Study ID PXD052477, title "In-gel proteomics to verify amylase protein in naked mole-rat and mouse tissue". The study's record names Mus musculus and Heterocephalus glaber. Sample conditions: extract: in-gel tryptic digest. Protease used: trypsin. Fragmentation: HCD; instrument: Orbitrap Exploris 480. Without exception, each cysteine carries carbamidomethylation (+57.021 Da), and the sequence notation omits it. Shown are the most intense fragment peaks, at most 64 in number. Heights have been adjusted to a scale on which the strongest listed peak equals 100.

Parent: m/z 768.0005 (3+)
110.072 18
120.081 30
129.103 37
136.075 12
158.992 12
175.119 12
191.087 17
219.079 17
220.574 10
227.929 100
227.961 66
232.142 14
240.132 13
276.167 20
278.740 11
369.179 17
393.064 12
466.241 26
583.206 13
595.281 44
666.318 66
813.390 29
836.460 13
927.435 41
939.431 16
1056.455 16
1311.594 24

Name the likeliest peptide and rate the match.
MSPYDHM(+15.99)LPSAENFAEYAGR - high

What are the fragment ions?
110.072: imm(H)
120.081: imm(F)
136.075: imm(Y)
175.119: y1
191.087: a2
219.079: b2
232.142: y2
466.241: y4
595.281: y5
666.318: y6
813.390: y7
927.435: y8
1056.455: y9
1311.594: y12

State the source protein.
Sulfurtransferase (Mpst, A0AAX6P7S0, Heterocephalus glaber), residues 91 to 110 (not unique: other genes encoding it, 1).